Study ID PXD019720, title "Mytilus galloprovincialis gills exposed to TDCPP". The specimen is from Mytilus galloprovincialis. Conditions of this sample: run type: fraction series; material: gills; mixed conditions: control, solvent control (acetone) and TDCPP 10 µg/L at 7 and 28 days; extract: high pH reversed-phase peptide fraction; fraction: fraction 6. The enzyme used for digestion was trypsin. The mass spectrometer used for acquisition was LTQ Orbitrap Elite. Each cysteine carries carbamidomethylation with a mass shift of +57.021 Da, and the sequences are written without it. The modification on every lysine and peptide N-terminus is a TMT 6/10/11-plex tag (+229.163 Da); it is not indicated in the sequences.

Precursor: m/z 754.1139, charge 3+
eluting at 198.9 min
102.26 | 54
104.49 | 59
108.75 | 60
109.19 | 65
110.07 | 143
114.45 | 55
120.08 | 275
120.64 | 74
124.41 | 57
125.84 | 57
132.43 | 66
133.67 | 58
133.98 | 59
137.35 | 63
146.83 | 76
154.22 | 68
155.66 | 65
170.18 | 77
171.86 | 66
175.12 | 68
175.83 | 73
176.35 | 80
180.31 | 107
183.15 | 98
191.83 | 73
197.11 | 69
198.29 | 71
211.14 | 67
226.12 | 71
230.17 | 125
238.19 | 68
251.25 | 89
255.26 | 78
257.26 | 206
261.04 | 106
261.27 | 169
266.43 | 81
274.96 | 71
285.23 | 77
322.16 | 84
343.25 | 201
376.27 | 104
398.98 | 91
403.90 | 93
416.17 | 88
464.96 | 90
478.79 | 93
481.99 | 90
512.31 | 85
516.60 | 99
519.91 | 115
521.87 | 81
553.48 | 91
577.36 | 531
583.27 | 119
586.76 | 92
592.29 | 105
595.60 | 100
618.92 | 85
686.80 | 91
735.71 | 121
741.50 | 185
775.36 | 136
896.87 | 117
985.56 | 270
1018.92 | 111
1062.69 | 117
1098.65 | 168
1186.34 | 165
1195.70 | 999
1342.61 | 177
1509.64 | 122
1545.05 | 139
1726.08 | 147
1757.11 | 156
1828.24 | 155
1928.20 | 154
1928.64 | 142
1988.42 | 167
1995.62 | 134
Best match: IPHFVELPLEDQVILLR (confidence 90%)
Elemental formula: C104[13C]4H175N24[15N]O27 | Monoisotopic mass: 2259.3194 Da | Error: +0.2 ppm | Intensity explained: 32% | Cleavages seen: 7 of 16 | Precursor neutral mass: 2259.320 Da | Order not fixed by the main ion series: P2-H3, F4-L7, E10-D11, Q12-L16
Peak assignments: imm H 110.07; imm F 120.08; y1 175.12; cleaved tag 230.17; b1 343.25; b3 577.36; int. PLEDQ 583.27; y6 741.50; y8 985.56; y9 1098.65; y10 1195.70